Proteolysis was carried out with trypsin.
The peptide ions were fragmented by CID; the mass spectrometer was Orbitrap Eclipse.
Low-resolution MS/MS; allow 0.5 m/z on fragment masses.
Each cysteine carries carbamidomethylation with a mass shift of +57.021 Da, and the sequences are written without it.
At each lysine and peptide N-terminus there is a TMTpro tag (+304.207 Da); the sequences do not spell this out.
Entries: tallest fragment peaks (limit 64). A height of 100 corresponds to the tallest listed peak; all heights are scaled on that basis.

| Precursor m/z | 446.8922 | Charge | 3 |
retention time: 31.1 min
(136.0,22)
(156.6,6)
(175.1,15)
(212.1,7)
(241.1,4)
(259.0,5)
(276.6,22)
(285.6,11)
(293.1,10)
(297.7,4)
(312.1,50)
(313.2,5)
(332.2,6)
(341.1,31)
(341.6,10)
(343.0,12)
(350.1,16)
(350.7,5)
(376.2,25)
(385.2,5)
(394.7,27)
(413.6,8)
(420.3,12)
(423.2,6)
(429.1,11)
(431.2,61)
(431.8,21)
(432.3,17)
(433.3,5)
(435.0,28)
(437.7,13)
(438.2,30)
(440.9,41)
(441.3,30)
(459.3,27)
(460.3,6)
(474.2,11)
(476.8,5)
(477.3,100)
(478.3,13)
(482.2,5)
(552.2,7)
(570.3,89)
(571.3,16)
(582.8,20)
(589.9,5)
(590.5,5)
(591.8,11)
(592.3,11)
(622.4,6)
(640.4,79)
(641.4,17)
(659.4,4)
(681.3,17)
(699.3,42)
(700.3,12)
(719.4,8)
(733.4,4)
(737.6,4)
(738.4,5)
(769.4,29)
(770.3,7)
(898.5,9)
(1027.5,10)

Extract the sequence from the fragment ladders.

The neutral mass is 1337.655 Da for the 3+ precursor at m/z 446.8922.

y ions, from the C-terminus, starting at water plus a proton (19.018):
y1 175.1: +156.1 = R
y2 312.1: +137.0 = H
y4 570.3: +258.2 = a gap consistent with E + E
y5 699.3: +129.0 = E
Step from the last y ion to MH+: 639.4 = an open gap

b series, read from the N-terminus, starting from a proton (1.007):
b1 376.2: +375.2 = A with the terminal +304.21
b2 477.3: +101.1 = T
b3 640.4: +163.1 = Y
b4 769.4: +129.0 = E
b5 898.5: +129.1 = E
b6 1027.5: +129.0 = E
From the final b ion to the full peptide (MH+, water subtracted): 293.2 = a gap that fits H + R (order open)

With a calculated mass of 1337.654 Da, ATYEEEHR is the matched peptide.

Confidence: confident
Annotated peaks: {"y_1": 175.1, "y_2": 312.1, "y_2++": 156.6, "y_4": 570.3, "y_4++": 285.6, "y_5": 699.3, "y_5++": 350.1, "y_6++": 431.8, "y_7++": 482.2, "b_1": 376.2, "b_2": 477.3, "b_3": 640.4, "b_4": 769.4, "b_4++": 385.2, "b_5": 898.5, "b_6": 1027.5, "b_7++": 582.8, "y_4-H2O++": 276.6, "y_5-H2O": 681.3, "y_5-H2O++": 341.1, "b_2-H2O": 459.3, "b_3-H2O": 622.4, "Y immonium": 136.0, "b_2-H2O iso1": 460.3, "b_2 iso1": 478.3, "y_4 iso1": 571.3, "b_3 iso1": 641.4, "y_5 iso1": 700.3, "b_4 iso1": 770.3}